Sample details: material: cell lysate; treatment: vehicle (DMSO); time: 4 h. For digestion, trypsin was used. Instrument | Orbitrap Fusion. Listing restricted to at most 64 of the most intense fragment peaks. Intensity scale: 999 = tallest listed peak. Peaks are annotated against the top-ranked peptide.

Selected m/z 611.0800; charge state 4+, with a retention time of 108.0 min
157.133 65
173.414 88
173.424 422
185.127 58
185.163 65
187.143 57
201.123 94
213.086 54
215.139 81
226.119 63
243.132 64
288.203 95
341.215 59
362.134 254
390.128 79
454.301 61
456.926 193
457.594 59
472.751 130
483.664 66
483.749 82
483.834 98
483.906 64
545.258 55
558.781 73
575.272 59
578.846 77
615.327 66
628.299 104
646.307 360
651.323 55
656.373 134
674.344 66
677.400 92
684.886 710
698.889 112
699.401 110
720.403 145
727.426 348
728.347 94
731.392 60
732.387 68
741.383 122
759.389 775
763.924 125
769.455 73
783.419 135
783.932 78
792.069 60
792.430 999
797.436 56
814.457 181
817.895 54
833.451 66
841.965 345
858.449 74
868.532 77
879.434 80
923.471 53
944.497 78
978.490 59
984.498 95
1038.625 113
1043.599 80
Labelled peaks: 288.203 is y2 | 677.400 is y5 | 814.457 is y6 | 1043.599 is y8 | 578.846 is y9++ | 684.886 is y11++ | 456.926 is y11+++ | 720.403 is y12++ | 763.924 is y13++ | 792.430 is y14++ | 841.965 is y15++ | 545.258 is b5 | 646.307 is b6 | 759.389 is b7 | 858.449 is b8 | 797.436 is y6-NH3 | 783.419 is y14-H2O++ | 833.451 is y15-NH3++ | 628.299 is b6-H2O | 741.383 is b7-H2O | 984.498 is b10-H2O | 731.392 is a7 | 187.143 is TL-CO internal | 213.086 is PD internal | 215.139 is TL internal | 243.132 is IE internal
Leading candidate: KVSDDTLVGSAPDITKHFIELR (very strong)
Calculated monoisotopic mass: 2440.2962 Da
Measured neutral mass: 2440.291 Da
Residues whose order the peaks leave open: K1-D5, P12-D13, T15-K16, F18-E20, L21-R22